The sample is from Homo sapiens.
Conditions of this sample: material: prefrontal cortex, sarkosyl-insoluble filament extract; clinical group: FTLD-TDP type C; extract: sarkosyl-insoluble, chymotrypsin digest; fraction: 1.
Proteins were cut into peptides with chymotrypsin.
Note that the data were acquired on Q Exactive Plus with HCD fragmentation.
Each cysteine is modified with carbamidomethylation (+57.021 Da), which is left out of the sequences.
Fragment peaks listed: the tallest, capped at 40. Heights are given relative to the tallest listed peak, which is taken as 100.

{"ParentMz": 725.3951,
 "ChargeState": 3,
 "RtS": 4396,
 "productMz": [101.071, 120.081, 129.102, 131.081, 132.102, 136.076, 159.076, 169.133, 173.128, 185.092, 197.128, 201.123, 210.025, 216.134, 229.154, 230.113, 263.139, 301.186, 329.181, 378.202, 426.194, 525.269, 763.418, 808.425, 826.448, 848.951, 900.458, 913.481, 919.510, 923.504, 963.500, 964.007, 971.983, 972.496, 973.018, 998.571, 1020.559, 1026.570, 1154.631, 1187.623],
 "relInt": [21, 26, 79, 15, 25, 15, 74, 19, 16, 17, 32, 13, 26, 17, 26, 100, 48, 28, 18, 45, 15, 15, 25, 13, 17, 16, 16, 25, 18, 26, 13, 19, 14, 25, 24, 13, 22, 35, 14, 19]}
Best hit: TGAVNVARGSIQTGVDTSKTVL
Probability: 0.99
Molecular formula: C91H160N28O33
Calculated mass: 2173.1703 Da
Error: -3.1 ppm
Matched intensity: 56%
Bonds covered: 10 of 21
Species: Homo sapiens
Measured neutral mass: 2173.163 Da
Residues the ladder does not order: T1-G2, N5-G9, G14-V15, D16-V21
Explained peaks: 230.113 b3, 159.076 b2, 1026.570 b11, 301.186 a4, 923.504 y18++, 913.481 b10, 763.418 y7, 132.102 y1, 1020.559 y10, 101.071 immonium Q, 964.007 b20-H2O++ iso1, 329.181 b4, 919.510 y9, 826.448 b9, 216.134 internal-SK, 173.128 internal-SI-CO, 525.269 b6-NH3, 131.081 a2, 426.194 b5-NH3, 1154.631 b12, 201.123 internal-SI, 963.500 b20-H2O++, 998.571 a11